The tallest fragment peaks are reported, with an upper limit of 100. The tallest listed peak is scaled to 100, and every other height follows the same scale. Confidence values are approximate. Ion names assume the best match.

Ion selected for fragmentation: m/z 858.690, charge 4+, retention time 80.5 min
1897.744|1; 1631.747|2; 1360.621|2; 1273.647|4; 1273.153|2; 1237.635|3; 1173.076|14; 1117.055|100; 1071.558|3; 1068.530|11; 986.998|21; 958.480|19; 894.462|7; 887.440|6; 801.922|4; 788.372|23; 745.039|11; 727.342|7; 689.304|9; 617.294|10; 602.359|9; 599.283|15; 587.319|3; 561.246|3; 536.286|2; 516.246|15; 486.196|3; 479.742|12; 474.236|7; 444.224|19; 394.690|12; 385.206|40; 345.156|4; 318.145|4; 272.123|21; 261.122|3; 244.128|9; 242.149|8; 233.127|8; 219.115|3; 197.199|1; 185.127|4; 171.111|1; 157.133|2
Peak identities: 602.359 y6, 894.462 y15^2+, 986.998 y18^2+, 1068.530 y19^2+, 1117.055 y20^2+, 745.039 y20^3+, 1237.635 y22^2+, 1273.153 y23^2+, 318.145 b3, 561.246 b5, 689.304 b6, 788.372 b7, 887.440 b8, 958.480 b9, 1071.558 b10, 219.115 a2, 157.133 int(AL-CO), 171.111 int(VA), 185.127 int(AL), 233.127 int(PY-CO), 242.149 int(LQ), 261.122 int(PY), 1273.647 y23^2+ 13C
Sequence: M[+15.9949]VAGWQVVALQPYGGAWLNSWLDRDLGISGR (prob. 90%)
PTMs: oxidation on M1
Formula: C156H235N43O43S
Monoisotopic mass: 3430.7245 Da
Explained intensity: 56%
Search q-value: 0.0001
Protein match: Probable M18 family aminopeptidase 2 (apeB, I7FLC6)
Observed mass: 3430.731 Da
Order taken from the database: M1-A3, G4-W5, G14-A16, W17-D25, L26-R31

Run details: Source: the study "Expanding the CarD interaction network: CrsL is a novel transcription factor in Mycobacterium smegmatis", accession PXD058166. Sample source (organism): Mycolicibacterium smegmatis. Recorded for this sample: material: cells; genotype: ApeB-FLAG; treatment: anhydrotetracycline induction; dose: 10 ng/mL anhydrotetracycline; time: stationary phase (24 h); medium: Middlebrook 7H9 with 0.2% glycerol and 0.05% Tween 80; extract: anti-FLAG immunoprecipitation eluate. The digest was prepared with trypsin. MS instrument: Orbitrap Fusion Lumos | fragmentation: HCD.